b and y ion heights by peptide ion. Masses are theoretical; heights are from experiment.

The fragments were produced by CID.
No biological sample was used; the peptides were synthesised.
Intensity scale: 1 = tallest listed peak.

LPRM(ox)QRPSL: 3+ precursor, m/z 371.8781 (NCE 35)
(316.187, 0.08) = y3
(399.724, 0.04) = b6^2
(452.245, 0.08) = y7^2
(491.766, 0.21) = b8^2
(500.771, 1.00) = y8^2

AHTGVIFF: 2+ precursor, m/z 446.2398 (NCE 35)
(166.086, 0.43) = y1
(209.103, 0.01) = b2
(313.155, 0.58) = y2
(363.700, 0.22) = b7^2
(426.239, 0.10) = y3
(466.241, 0.12) = b5
(579.325, 0.68) = b6
(683.376, 0.02) = y6
(726.393, 1.00) = b7

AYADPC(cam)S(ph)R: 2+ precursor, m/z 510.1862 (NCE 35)
(175.119, 0.12) = y1
(235.108, 0.69) = b2
(300.104, 0.13) = y4^2
(306.145, 0.30) = b3
(342.117, 0.07) = y2
(357.617, 0.02) = y5^2
(393.136, 0.23) = y6^2
(421.172, 0.66) = b4
(474.668, 0.19) = y7^2
(502.148, 0.61) = y3
(518.225, 0.02) = b5
(599.201, 0.99) = y4
(678.255, 0.05) = b6
(714.228, 0.64) = y5
(785.265, 1.00) = y6
(845.254, 0.04) = b7